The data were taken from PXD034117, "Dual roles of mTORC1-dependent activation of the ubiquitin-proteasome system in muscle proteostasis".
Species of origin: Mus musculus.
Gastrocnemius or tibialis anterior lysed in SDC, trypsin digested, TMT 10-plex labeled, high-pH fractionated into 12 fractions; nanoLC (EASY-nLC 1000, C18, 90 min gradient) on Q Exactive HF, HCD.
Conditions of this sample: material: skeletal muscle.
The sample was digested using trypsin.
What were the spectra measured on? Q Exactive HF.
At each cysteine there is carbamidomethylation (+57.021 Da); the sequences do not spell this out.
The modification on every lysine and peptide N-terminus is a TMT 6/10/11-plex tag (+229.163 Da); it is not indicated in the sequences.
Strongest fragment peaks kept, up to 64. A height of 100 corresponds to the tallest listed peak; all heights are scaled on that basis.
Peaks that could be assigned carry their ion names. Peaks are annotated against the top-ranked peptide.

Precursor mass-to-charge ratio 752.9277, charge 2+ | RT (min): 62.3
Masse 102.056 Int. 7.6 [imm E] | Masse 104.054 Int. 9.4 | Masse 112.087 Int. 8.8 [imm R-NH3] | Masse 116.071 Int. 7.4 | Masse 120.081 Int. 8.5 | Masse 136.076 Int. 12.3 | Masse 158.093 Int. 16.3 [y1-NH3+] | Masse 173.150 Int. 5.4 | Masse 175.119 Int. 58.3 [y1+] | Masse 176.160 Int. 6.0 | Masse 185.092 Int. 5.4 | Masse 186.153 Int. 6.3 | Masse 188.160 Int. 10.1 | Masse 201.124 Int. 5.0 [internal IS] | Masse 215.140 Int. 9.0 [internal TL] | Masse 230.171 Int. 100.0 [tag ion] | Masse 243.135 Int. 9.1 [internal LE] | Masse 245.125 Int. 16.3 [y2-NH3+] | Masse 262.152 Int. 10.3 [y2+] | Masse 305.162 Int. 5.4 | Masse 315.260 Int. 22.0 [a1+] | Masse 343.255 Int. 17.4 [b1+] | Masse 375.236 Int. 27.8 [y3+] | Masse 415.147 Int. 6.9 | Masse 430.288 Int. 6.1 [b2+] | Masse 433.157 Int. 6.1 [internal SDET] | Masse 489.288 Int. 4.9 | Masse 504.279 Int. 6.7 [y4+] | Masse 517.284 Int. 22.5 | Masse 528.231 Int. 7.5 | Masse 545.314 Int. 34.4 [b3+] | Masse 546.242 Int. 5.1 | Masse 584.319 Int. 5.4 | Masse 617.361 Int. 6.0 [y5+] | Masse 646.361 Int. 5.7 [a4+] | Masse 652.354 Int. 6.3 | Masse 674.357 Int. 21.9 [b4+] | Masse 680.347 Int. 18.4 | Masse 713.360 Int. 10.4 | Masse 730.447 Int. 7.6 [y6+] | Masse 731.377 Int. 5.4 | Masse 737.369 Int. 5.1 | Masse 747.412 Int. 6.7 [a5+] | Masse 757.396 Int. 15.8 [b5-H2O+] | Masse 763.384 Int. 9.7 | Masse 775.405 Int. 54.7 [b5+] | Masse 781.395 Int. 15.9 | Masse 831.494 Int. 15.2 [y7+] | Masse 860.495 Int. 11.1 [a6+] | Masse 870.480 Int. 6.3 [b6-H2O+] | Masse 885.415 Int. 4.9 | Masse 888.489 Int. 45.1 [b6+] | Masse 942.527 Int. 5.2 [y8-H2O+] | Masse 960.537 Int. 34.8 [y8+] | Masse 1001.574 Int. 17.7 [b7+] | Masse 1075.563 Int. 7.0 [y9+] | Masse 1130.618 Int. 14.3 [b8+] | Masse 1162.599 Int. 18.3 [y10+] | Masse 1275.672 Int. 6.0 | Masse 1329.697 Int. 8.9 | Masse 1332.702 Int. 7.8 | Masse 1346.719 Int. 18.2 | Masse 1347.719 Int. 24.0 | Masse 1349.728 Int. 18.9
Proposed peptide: LSDETLLEISR
P(correct): 0.99
PTMs: only the fixed ones
Elemental formula: C62[13C]4H114N15[15N]O23
Calculated monoisotopic mass: 1503.8347 Da
Error: +4.1 ppm
Explained intensity: 69%
Cleavages seen: 10 of 10
Protein: Hexokinase-2 (Hk2, O08528)
Protein positions: 31-41
Species: Mus musculus